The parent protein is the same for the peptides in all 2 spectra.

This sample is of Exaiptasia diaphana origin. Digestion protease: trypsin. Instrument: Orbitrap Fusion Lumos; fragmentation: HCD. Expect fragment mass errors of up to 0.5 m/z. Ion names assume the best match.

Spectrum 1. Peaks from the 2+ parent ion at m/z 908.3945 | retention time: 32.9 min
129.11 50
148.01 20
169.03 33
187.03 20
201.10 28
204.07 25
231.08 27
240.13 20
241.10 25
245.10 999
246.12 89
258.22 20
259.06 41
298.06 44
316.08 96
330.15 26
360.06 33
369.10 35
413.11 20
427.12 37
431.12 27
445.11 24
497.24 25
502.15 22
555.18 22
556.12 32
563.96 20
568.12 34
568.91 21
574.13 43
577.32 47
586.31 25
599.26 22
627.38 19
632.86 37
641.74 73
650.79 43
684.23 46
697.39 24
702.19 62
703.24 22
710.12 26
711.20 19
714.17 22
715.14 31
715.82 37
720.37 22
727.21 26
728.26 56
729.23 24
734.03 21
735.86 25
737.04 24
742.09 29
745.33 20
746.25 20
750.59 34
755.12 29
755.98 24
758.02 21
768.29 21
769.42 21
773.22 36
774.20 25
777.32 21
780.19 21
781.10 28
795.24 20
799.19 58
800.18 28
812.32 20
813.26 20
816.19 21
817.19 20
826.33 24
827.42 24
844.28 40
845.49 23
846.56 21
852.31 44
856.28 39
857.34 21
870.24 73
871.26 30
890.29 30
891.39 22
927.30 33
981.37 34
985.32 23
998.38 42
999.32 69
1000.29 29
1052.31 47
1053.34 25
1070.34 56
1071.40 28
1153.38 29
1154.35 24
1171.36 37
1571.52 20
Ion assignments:
y1 148.01
y2 245.10
y7 746.25
b2 187.03
b4 445.11
b5 574.13
b6 702.19
b8 870.24
b10 1070.34
b11 1171.36
b15 1571.52
y4-H2O 369.10
y7-H2O 728.26
b2-H2O 169.03
b4-H2O 427.12
b5-H2O 556.12
b6-H2O 684.23
b8-H2O 852.31
b9-H2O 981.37
b10-H2O 1052.31
b11-H2O 1153.38
y3 or b3 316.08
b6+i 703.24
b8+i 871.26
b10+i 1071.40
Peptide call: EGEEEKPAEATEEAAPE - 0.99

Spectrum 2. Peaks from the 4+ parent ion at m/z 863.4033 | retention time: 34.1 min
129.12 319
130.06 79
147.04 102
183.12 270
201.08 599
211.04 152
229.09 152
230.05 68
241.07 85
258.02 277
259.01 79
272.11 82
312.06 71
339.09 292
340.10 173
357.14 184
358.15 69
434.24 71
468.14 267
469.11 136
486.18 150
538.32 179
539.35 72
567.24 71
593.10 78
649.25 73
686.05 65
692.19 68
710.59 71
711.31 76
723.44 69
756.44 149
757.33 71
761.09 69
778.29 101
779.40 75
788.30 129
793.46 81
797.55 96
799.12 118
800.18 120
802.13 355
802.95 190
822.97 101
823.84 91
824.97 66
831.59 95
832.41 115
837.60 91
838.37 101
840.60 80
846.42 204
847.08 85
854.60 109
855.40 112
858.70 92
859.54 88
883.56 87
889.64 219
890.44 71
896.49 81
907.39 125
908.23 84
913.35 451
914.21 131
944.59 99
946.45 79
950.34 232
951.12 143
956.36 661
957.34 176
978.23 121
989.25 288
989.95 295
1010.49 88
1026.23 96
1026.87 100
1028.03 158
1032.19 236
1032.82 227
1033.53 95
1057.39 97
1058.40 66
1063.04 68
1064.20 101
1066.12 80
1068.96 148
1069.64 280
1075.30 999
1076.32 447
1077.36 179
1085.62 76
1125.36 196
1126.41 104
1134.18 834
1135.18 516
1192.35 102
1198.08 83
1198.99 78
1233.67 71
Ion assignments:
y1 147.04
y4 434.24
y6 649.25
y7 778.29
y8 907.39
y10 1075.30
y10^2 538.32
y15^2 838.37
y18^2 1028.03
y19^2 1085.62
y20^2 1134.18
y21^2 1198.08
y22^2 1233.67
y22^3 822.97
y25^3 913.35
y26^3 956.36
b2 229.09
b3 357.14
b4 486.18
y1-H2O 129.12
y10-H2O 1057.39
b2-H2O 211.04
b3-H2O 339.09
b4-H2O 468.14
b5-H2O 567.24
b8-H2O 896.49
a2 201.08
y8+i 908.23
y10-H2O+i 1058.40
y10+i 1076.32
Peptide call: EVQEVEAEAAKPDENHVEENKPAEESQSAEK - 0.99

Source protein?
Failed axon connections protein (A0A913XQ18).

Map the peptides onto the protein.
EVQEVEAEAAKPDENHVEENKPAEESQSAEK (11-41), EGEEEKPAEATEEAAPE (346-362).

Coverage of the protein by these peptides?
48 out of 399 residues (12%).